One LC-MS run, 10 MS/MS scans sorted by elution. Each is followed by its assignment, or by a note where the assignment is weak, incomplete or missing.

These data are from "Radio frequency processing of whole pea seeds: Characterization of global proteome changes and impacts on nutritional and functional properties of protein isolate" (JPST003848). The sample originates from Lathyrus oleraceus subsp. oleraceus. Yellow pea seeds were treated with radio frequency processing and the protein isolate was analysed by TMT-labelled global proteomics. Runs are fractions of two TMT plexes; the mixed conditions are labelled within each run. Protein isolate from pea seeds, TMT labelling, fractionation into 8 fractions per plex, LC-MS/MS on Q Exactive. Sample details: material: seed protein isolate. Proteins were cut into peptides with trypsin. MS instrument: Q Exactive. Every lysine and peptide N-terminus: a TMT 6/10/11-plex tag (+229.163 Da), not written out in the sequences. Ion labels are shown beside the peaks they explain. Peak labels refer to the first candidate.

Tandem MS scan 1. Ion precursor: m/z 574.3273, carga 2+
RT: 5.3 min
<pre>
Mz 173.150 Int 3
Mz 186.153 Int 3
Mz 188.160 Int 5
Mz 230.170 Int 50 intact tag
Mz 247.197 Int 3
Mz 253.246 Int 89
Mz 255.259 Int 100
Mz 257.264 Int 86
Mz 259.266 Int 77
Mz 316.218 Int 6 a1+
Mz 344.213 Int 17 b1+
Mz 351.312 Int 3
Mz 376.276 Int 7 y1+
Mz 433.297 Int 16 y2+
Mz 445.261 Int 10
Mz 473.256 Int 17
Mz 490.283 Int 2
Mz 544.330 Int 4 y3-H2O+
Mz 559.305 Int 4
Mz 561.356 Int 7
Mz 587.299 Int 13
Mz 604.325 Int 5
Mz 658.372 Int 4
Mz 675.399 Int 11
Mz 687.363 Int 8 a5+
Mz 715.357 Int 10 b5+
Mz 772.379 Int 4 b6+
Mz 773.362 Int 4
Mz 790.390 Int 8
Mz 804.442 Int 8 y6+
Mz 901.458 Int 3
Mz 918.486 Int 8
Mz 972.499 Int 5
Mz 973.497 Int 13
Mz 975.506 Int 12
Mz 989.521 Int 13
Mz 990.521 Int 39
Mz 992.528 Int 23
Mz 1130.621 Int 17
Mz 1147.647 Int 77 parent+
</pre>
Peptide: NGNAEGK
Reliability: 35%

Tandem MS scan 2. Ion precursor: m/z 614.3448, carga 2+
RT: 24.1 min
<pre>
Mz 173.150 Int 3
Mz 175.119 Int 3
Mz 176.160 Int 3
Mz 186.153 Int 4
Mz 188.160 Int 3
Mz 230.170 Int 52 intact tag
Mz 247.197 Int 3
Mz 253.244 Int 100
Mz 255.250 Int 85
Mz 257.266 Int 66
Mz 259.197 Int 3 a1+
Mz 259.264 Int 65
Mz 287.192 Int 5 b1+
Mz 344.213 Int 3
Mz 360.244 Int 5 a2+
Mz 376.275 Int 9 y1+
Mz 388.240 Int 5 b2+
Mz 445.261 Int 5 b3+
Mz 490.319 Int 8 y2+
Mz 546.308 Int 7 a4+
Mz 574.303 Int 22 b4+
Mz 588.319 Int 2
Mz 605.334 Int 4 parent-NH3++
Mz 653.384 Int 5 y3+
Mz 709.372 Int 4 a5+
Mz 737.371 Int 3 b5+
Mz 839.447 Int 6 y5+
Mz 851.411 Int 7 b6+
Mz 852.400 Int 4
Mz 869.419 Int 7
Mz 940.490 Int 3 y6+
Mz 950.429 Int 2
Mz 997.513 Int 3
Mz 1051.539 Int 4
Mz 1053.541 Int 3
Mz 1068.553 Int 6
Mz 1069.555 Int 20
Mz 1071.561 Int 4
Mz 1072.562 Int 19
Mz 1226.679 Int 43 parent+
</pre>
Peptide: GTGEYNK selected as M+1
Reliability: 85%

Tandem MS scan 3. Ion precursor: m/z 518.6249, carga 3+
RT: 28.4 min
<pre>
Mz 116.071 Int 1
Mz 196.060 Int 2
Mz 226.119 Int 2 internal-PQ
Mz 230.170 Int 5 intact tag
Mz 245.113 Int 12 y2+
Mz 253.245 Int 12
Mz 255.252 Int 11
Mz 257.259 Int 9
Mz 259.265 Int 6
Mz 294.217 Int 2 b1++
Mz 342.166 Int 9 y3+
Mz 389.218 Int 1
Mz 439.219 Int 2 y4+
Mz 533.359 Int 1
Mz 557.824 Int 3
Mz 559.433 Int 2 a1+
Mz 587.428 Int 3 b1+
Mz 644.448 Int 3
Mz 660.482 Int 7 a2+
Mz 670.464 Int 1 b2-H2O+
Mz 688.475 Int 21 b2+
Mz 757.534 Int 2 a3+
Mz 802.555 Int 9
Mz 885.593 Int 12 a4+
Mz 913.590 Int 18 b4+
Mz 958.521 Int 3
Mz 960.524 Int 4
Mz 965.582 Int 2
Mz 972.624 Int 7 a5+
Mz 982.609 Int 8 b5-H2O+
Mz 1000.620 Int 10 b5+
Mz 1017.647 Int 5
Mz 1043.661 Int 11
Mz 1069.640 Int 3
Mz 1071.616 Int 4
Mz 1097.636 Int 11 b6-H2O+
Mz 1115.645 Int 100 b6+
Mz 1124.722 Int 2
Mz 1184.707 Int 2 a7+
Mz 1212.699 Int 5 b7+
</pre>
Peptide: KTPQSDPPPE
Reliability: 99%

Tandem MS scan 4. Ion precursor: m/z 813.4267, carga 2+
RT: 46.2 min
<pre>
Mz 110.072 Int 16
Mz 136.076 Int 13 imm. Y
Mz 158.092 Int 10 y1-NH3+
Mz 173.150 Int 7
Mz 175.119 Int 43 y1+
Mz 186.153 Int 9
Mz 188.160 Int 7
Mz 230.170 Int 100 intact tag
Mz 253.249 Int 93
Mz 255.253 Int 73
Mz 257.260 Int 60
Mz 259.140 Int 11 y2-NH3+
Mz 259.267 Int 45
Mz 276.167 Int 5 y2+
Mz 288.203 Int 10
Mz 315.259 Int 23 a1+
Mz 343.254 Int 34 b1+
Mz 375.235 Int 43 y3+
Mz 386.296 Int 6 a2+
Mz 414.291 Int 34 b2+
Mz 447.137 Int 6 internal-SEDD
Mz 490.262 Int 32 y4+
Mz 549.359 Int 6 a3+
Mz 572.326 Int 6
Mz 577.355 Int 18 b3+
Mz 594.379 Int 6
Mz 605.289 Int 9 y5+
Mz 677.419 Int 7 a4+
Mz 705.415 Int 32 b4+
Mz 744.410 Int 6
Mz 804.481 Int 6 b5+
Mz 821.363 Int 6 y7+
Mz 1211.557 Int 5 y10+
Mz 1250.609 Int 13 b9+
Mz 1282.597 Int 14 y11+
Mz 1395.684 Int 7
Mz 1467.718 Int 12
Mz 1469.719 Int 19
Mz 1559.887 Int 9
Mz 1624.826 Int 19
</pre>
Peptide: LAYQVSEDDVTR selected as M+1
Reliability: 99%

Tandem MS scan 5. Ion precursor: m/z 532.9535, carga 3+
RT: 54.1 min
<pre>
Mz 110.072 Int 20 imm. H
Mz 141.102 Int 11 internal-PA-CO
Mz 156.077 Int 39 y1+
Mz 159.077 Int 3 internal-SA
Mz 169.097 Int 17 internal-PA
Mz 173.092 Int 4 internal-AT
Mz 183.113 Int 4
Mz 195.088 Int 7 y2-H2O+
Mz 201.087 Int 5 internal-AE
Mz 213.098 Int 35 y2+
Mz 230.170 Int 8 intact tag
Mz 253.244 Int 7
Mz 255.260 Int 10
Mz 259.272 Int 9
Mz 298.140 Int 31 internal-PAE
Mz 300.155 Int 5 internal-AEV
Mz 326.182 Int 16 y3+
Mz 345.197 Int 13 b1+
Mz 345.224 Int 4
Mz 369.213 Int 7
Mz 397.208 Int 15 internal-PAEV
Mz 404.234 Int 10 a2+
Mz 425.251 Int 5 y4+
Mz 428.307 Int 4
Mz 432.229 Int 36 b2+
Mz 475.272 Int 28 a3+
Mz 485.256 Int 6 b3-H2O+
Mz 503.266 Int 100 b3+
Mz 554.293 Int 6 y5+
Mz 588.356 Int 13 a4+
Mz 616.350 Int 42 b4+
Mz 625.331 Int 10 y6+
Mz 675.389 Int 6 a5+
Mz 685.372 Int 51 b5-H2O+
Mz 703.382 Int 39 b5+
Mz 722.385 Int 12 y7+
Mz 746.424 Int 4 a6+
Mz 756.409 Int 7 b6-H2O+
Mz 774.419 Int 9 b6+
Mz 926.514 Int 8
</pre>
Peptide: DSAISATPAEVLGH
Reliability: 99%

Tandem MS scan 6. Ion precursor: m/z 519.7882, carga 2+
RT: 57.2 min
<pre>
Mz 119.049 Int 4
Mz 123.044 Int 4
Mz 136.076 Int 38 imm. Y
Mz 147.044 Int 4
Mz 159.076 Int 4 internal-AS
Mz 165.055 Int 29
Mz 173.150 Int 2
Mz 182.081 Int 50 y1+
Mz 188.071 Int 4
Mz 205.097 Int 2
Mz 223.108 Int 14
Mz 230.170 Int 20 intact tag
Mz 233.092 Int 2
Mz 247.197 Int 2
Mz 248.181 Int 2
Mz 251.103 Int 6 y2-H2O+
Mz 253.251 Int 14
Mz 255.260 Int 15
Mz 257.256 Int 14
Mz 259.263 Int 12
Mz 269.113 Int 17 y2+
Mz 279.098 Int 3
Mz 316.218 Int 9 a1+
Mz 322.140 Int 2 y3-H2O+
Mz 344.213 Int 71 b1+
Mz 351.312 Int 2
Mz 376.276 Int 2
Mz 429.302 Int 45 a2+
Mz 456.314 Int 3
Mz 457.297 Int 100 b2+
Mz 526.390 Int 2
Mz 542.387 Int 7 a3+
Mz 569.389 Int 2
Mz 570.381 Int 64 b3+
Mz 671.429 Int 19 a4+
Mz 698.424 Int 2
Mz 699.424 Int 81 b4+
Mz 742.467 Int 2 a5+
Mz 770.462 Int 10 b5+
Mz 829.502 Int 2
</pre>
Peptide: NILEASY
Reliability: 99%

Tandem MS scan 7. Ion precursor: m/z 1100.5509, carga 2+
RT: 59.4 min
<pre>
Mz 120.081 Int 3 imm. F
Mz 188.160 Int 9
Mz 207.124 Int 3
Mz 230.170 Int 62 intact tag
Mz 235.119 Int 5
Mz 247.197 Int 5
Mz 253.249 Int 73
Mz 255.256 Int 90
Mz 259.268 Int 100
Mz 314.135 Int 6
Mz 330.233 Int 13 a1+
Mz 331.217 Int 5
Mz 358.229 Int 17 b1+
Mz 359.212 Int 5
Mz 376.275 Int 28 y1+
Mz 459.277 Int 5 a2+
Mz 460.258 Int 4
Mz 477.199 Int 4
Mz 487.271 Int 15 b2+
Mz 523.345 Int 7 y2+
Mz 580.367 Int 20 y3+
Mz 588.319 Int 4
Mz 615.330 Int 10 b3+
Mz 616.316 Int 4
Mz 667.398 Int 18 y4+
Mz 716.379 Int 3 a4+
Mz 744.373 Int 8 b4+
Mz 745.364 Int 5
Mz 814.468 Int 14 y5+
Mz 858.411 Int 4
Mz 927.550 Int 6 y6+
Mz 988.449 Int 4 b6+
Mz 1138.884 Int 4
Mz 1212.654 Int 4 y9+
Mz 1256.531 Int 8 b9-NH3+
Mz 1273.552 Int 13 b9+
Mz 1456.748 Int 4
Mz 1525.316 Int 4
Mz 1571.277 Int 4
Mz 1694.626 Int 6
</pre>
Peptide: QEQEN[Deamidated]EGNNIFSGFK
Reliability: 40%
Could also be: QEQENEGNN[Deamidated]IFSGFK (confidence 20%)

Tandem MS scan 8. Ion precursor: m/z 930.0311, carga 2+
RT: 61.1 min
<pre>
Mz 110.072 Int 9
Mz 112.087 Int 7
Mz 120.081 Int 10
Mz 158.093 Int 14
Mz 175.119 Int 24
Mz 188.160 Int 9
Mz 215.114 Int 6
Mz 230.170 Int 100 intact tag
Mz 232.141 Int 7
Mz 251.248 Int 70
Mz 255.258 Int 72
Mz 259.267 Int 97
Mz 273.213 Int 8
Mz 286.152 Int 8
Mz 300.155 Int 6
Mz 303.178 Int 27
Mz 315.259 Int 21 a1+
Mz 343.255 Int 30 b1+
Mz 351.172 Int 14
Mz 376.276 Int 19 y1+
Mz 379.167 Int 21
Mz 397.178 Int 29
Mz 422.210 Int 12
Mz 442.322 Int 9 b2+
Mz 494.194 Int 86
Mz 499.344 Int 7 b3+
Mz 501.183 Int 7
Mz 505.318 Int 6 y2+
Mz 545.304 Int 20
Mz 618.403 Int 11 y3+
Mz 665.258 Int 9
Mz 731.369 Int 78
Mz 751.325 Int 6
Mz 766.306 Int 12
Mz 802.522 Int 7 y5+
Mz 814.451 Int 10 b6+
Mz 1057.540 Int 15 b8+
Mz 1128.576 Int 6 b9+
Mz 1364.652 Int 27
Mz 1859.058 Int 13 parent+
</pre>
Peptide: IVGAEN[Deamidated]QDAILEK
Reliability: 85%

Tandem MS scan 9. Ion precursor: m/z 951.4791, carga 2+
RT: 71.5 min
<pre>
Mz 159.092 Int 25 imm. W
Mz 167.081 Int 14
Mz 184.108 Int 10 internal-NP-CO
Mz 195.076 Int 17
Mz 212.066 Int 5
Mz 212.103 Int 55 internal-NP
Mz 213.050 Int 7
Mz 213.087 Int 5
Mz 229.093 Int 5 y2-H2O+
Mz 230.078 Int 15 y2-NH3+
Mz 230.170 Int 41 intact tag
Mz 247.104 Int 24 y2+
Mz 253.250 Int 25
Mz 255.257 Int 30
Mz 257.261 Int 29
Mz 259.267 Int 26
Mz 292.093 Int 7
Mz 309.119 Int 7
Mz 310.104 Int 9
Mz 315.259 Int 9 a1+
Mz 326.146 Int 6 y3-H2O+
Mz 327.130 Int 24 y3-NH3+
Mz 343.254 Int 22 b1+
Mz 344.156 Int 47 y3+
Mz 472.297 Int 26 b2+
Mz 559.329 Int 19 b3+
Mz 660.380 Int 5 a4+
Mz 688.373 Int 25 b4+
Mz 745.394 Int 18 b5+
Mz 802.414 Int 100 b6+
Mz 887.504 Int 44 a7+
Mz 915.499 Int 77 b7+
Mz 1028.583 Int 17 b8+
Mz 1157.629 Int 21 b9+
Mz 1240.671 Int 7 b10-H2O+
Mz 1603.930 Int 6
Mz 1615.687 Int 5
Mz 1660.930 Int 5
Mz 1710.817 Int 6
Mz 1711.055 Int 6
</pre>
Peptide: IESEGGLIETWNPNN
Reliability: 99%

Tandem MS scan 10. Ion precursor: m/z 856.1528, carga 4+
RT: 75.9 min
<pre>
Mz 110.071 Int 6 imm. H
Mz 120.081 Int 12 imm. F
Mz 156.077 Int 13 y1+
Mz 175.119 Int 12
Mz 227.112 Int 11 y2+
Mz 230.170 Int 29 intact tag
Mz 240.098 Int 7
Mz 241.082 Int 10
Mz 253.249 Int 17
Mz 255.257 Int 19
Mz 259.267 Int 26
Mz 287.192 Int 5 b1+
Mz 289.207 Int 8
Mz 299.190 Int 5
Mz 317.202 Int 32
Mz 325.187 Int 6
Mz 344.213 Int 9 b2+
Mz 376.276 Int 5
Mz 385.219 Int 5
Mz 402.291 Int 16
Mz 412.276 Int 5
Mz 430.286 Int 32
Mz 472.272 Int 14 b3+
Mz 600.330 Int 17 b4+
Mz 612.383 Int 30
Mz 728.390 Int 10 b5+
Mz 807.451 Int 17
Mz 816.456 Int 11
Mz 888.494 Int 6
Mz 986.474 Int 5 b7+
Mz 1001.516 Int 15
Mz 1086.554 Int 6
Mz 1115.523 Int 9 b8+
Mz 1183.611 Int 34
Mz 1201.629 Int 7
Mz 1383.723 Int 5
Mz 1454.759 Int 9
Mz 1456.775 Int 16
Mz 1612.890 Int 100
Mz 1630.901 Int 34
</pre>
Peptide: GGQQQEEESEEQNEGNSVLSGFNVEFLAH
Reliability: 90%